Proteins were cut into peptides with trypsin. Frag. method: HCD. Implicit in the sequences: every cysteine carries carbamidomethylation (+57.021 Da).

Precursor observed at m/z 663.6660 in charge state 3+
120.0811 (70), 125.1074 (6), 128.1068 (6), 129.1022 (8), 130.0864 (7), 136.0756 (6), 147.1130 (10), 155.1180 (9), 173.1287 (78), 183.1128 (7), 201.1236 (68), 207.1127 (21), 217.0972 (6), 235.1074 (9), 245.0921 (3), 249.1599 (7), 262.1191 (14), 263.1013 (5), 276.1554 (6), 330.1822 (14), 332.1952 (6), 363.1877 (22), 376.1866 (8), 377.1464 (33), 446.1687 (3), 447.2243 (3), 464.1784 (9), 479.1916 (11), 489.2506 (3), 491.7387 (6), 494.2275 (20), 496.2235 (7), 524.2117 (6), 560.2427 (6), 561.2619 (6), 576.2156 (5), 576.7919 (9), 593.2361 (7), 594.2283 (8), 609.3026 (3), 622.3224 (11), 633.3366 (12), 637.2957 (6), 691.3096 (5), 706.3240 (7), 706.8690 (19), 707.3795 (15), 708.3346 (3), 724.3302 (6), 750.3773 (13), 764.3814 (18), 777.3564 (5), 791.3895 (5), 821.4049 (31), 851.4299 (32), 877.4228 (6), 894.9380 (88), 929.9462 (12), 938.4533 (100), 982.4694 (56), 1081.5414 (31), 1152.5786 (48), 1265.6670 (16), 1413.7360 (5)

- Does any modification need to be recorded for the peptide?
  No reportable modification.

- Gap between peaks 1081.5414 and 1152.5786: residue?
  Delta = 71.0372; match: alanine (A) (residue mass 71.0371).

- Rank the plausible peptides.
  ISFNDFLAVMTQKMSEK
ID confidence: almost certain

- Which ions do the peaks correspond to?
  147.11: y1+, 276.16: y2+, 363.19: y3+, 494.23: y4+, 622.32: y5+, 750.38: y6+, 851.43: y7+, 982.47: y8+, 491.74: y8++, 1081.54: y9+, 1152.58: y10+, 576.79: y10++, 1265.67: y11+, 633.34: y11++, 706.87: y12++, 764.38: y13++, 821.40: y14++, 894.94: y15++, 938.45: y16++, 201.12: b2+, 724.33: b6+, 129.10: y1-H2O+, 130.09: y1-NH3+, 929.95: y16-NH3++, 183.11: b2-H2O+, 330.18: b3-H2O+, 706.32: b6-H2O+, 173.13: a2+, 207.11: SF-CO internal, 217.10: SF-H2O internal, 235.11: SF internal, 262.12: FN internal, 263.10: DF internal, 332.20: FLA internal, 376.19: DFL internal, 377.15: FND internal, 447.22: DFLA internal, 464.18: SFND internal, 489.25: MTQK internal, 524.21: FNDF internal, 120.08: Imm-F

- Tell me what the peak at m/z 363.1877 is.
  m/z 363.1877 represents y3+, namely the last 3 residues (SEK), charge 1+.

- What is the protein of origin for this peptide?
  Centrin-1 (CETN1, Q12798), residues 84 to 100.